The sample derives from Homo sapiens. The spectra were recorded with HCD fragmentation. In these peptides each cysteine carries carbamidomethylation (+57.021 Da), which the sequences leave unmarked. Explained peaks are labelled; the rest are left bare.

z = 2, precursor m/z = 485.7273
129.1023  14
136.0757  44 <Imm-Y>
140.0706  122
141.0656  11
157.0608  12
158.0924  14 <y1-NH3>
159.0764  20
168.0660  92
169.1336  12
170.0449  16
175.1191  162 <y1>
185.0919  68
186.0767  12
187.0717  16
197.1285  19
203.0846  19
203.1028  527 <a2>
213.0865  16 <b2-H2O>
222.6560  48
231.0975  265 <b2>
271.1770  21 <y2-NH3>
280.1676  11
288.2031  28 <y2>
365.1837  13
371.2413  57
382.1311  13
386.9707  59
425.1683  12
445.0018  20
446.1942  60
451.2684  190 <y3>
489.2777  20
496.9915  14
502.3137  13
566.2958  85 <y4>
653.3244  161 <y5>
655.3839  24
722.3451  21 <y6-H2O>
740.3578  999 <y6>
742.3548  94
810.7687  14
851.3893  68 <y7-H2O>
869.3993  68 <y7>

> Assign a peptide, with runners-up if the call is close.
TESSDYLR (prob. 99%)